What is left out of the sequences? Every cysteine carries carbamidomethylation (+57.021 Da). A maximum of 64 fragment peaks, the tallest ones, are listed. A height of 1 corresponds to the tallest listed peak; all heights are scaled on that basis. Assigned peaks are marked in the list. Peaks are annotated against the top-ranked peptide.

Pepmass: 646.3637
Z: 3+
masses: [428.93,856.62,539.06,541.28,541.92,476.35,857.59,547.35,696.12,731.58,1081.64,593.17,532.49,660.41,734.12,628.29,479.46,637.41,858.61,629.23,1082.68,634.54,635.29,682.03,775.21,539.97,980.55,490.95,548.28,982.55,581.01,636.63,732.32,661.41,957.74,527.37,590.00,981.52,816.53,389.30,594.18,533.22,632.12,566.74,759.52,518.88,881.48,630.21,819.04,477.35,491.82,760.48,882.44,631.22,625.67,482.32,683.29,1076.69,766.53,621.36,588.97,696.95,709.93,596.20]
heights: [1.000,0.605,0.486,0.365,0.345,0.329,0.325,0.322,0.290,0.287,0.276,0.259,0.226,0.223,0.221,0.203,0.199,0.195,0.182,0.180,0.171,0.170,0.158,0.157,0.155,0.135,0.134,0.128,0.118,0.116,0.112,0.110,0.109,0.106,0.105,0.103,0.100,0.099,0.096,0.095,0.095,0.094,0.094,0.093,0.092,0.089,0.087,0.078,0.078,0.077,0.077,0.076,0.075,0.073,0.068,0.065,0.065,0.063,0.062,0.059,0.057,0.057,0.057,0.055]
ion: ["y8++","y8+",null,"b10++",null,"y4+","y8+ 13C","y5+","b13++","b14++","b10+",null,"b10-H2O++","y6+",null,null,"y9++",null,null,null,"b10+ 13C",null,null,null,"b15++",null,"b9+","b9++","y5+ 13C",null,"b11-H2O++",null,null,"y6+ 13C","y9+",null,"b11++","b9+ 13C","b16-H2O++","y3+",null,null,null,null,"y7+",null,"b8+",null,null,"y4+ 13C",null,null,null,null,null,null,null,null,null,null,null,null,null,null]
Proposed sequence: ATVLHMVEVTPVLASTLR
Confidence in the match: firm
Molecular formula: C86H149N23O25S
Theoretical neutral mass: 1936.0816 Da
Precursor error: -6.3 ppm
Share of listed intensity explained: 57%
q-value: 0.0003
From protein: Uncharacterized protein (CHLRE_17g712300v5, A0A2K3CPR2)
Organism: Chlamydomonas reinhardtii

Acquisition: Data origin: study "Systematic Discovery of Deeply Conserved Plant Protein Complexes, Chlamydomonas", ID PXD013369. Source organism: Chlamydomonas reinhardtii. Experimental condition: run type: fraction series; strain: UTEX 2337 (cell wall-less); material: whole cells; extract: nuclear extract (CelLytic PN kit); method: size exclusion fractionation (BioSep-SEC-s4000), Orbitrap Fusion; fraction: 34. Proteins were digested with trypsin. MS2 resolution: low (0.5 m/z tolerance).